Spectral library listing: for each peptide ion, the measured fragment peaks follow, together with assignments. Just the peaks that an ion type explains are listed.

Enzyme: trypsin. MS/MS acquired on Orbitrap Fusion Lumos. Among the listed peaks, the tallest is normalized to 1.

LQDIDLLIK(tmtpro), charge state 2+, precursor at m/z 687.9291
[201.123,0.05] (internal DI-CO);[225.123,0.07] (b2-NH3);[229.118,0.11] (internal DI);[242.150,0.26] (b2);[244.092,0.15] (internal QD);[305.215,0.04] (cleaved tag);[339.166,0.04] (b3-H2O);[340.150,0.13] (b3-NH3)
[342.201,0.20] (internal IDL);[344.144,0.19] (internal DID);[357.176,0.58] (b3);[442.266,0.05] (a4);[451.319,1.00] (y1);[455.286,0.05] (internal IDLL);[457.228,0.14] (internal DIDL);[470.259,0.07] (b4)
[472.202,0.12] (internal QDID);[564.403,0.99] (y2);[567.277,0.03] (b5-H2O);[568.262,0.04] (b5-NH3);[585.286,0.13] (b5);[670.376,0.03] (a6);[677.487,0.56] (y3);[680.359,0.03] (b6-H2O)
[698.372,0.05] (b6);[790.571,0.18] (y4);[905.598,0.27] (y5);[1018.684,0.07] (y6);[1133.704,0.12] (y7)
How sure: confident

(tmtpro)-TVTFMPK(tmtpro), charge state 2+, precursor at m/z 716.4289
[305.214,0.39] (cleaved tag);[406.262,0.24] (b1);[451.318,0.60] (y1);[505.331,0.19] (b2);[548.373,1.00] (y2);[606.377,0.27] (b3);[679.409,0.15] (y3);[707.426,0.13] (parent-H2O(2+))
[725.451,0.13] (a4);[753.446,0.27] (b4);[826.480,0.14] (y4);[884.487,0.36] (b5);[927.534,0.14] (y5)
How sure: confident

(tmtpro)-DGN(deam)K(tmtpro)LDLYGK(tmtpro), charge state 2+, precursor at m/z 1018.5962
[305.215,0.24] (cleaved tag);[420.241,0.49] (b1);[451.319,0.18] (y1);[477.261,0.12] (b2);[508.342,0.45] (y2);[592.290,1.00] (b3);[626.858,0.06] (b6(2+));[661.420,0.14] (internal N(deam)K(tmtpro)L)
[671.403,0.26] (y3);[683.399,0.07] (b7(2+));[722.955,1.00] (y7(2+));[784.490,0.58] (y4);[808.977,0.51] (y9(2+));[899.519,0.22] (y5);[1009.594,0.30] (parent-H2O(2+));[1012.599,0.32] (y6)
[1024.591,0.20] (b4);[1137.678,0.18] (b5);[1252.699,0.66] (b6);[1365.787,0.19] (b7);[1444.904,0.71] (y7);[1500.859,0.09] (a8);[1528.860,0.18] (b8);[1559.909,0.09] (y8)
[1616.943,0.34] (y9)
How sure: confident

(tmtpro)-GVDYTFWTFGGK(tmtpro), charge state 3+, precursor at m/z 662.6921
[159.091,0.50] (W immonium);[305.215,0.25] (cleaved tag);[362.232,0.11] (b1);[451.320,1.00] (y1);[461.303,0.13] (b2);[508.342,0.29] (y2);[565.362,0.76] (y3);[576.333,0.25] (b3)
[712.434,0.29] (y4);[739.397,0.26] (b4);[813.480,0.17] (y5);[822.436,0.37] (b5-H2O);[840.441,0.44] (b5);[969.501,0.15] (b6-H2O);[987.513,0.30] (b6)
How sure: confident

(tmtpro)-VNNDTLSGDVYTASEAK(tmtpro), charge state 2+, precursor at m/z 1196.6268
[305.215,0.29] (cleaved tag);[376.286,0.32] (a1);[404.282,0.74] (b1);[451.318,0.75] (y1);[518.324,0.30] (b2);[522.356,0.77] (y2);[604.377,0.16] (a3);[651.400,0.26] (y3)
[738.429,0.79] (y4);[747.394,1.00] (b4);[809.469,0.53] (y5);[848.439,0.30] (b5);[910.513,0.65] (y6);[961.523,0.57] (b6);[1030.559,0.27] (b7-H2O);[1048.558,0.31] (b7)
[1073.581,0.34] (y7);[1172.647,0.39] (y8);[1187.610,0.35] (parent-H2O(2+));[1188.114,0.59] (parent-NH3(2+));[1220.605,0.65] (b9);[1319.678,0.32] (b10);[1344.693,0.27] (y10);[1431.728,0.46] (y11)
[1482.746,0.44] (b11)
How sure: confident